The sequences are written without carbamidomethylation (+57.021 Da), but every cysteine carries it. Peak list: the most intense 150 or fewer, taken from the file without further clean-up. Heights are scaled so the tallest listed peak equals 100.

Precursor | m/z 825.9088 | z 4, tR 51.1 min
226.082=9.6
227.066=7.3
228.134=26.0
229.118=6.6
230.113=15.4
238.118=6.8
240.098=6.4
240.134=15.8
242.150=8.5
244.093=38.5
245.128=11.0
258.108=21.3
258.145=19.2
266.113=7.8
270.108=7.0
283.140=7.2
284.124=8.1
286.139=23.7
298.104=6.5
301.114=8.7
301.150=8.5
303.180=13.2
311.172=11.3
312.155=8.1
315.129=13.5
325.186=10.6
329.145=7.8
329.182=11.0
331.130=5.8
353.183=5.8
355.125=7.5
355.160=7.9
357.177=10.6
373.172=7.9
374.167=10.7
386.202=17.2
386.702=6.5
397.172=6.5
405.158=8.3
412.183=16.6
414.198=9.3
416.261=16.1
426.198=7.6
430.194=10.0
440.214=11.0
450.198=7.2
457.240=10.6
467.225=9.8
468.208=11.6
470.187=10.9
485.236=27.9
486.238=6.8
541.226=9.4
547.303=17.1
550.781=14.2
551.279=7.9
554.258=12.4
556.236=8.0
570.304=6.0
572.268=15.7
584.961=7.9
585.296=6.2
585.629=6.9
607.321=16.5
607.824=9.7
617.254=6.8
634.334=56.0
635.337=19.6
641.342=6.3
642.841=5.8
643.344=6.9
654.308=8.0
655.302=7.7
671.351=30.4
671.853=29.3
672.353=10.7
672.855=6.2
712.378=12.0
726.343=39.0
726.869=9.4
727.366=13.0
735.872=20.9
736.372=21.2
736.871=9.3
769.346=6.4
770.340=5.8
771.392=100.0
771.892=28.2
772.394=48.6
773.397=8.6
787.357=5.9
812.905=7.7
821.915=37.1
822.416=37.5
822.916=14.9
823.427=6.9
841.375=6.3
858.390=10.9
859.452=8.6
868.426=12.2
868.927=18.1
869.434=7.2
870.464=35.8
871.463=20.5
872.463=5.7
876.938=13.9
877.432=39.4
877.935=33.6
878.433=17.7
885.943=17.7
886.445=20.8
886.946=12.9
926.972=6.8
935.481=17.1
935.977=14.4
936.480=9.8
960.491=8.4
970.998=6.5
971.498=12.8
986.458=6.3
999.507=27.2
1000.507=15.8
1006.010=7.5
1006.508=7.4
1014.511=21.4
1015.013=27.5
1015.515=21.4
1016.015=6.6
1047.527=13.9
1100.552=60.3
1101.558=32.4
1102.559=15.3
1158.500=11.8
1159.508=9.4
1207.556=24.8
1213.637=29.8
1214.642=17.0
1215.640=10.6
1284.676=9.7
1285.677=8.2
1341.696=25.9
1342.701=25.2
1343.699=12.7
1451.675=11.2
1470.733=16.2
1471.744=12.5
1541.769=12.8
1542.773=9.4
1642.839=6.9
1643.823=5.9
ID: GLDQASTNAQDGVSSVQTAEGALTEVHSMLQR
Chance of being right: 90%
Other candidates: none close
Modifications: none
Chemical formula: C134H222N42O53S
Precursor mass error: +11.3 ppm
Bond coverage: 24 of 31
Precursor neutral mass: 3299.606 Da
Residues the ladder does not order: G1-D3, T7-N8, D11-G12, V13-S15, Q31-R32
Peak identities: y6 (771.39); y9 (1100.55); y5 (634.33); y6 isotope (772.39); y16-NH3++ (877.43); int. DQ (244.09); y15++ isotope (822.42); y15++ (821.92); y7 (870.46); y16-NH3++ isotope (877.94); y9 isotope (1101.56); y12++ (671.35); y10 (1213.64); y12++ isotope (671.85); b5 (485.24); y8 (999.51); int. VQ (228.13); y12 (1341.70); y12 isotope (1342.70); b3 (286.14); int. AEG (258.11); y13++ isotope (736.37); y13++ (735.87); y16++ isotope (886.45); y7 isotope (871.46); y5 isotope (635.34); a3 (258.15); y16++ (885.94); y16-NH3++ 2nd isotope (878.43); y6++ (386.20); y17++ (935.48); y4 (547.30); y10 isotope (1214.64); y10++ (607.32); y13 (1470.73); y3 (416.26); y8 isotope (1000.51); b6 (572.27); int. QT (230.11); y9 2nd isotope (1102.56); y15++ 2nd isotope (822.92); y17++ isotope (935.98); y9++ (550.78); y16-H2O++ (876.94); int. DQA (315.13); y2 (303.18); y13-NH3++ (727.37); y16++ 2nd isotope (886.95); y14 (1541.77); y12 2nd isotope (1343.70); y13 isotope (1471.74); b6-H2O (554.26); b12 (1158.50); b5-NH3 (468.21); int. VQT-H2O (311.17); int. VQT (329.18); b9 (858.39); y12++ 2nd isotope (672.35); int. ASTN (374.17); y10 2nd isotope (1215.64); a5 (457.24); int. LDQ (357.18); int. QTAE (430.19); b5-H2O (467.23); y17++ 2nd isotope (936.48); y10++ isotope (607.82); y11 (1284.68); y14 isotope (1542.77); y13-H2O++ (726.87); b12 isotope (1159.51); y13++ 2nd isotope (736.87); b4 (414.20); int. QDG (301.11); y6 2nd isotope (773.40); int. QTA (301.15); int. LQ (242.15); y11 isotope (1285.68); y9++ isotope (551.28); int. AEGA (329.15); b7-H2O (655.30); y15-H2O++ (812.91); int. QTA-H2O (283.14); y15 (1642.84); y11++ isotope (643.34); b5 isotope (486.24); y17-NH3++ (926.97); int. LD (229.12); b4-NH3 (397.17); y6++ isotope (386.70); int. AEG-H2O (240.10); b8-H2O (769.35); b10 (986.46); b9-NH3 (841.38); y12++ 3rd isotope (672.86); b8 (787.36); y11++ (642.84); b8-NH3 (770.34); y7 2nd isotope (872.46)

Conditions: Digestion enzyme: trypsin. Setup: Q Exactive, HCD.